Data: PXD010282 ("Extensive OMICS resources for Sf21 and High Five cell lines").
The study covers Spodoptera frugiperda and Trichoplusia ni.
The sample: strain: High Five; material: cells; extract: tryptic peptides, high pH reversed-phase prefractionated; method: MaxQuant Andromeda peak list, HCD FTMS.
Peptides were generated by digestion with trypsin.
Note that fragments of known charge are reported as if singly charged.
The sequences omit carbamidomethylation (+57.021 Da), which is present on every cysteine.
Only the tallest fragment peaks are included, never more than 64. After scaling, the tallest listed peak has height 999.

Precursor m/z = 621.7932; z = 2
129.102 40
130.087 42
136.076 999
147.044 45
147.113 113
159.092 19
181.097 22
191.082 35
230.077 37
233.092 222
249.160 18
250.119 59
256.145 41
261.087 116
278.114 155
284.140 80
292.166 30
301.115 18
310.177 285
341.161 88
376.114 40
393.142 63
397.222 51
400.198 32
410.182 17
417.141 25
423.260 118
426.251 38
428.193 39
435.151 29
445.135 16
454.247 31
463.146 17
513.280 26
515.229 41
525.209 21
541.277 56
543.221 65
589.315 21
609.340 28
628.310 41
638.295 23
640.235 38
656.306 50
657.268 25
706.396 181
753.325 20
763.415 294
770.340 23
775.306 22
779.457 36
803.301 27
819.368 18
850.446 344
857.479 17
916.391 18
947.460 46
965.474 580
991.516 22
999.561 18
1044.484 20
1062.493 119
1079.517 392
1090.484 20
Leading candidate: YNDSGPWIYK
Est. probability: 99%
Other possibilities: none
Chemical formula: C59H79N13O17
Precursor error: +0.1 ppm
Intensity explained: 80%
Bonds covered: 9 of 9
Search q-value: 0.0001
Protein match: ATP-binding cassette sub-family F member 2 (LOC113499837, A0A7E5W7J7)
Position in protein: 404-413
Taxon: Trichoplusia ni
Neutral mass: 1241.572 Da
Order not shown by the fragments: none
Labelled peaks: 129.102 = y1-H2O | 130.087 = y1-NH3 | 136.076 = Y immonium | 147.113 = y1 | 159.092 = W immonium | 230.077 = int ND | 250.119 = a2 | 256.145 = int PW-CO | 261.087 = b2-NH3 | 278.114 = b2 | 284.140 = int PW | 292.166 = y2-H2O | 310.177 = y2 | 341.161 = int GPW | 376.114 = b3-NH3 | 393.142 = b3 | 397.222 = int PWI | 423.260 = y3 | 428.193 = int SGPW | 454.247 = int GPWI | 463.146 = b4-NH3 | 609.340 = y4 | 706.396 = y5 | 763.415 = y6 | 803.301 = b7-NH3 | 850.446 = y7 | 916.391 = b8-NH3 | 947.460 = y8-H2O | 965.474 = y8 | 1062.493 = y9-NH3 | 1079.517 = y9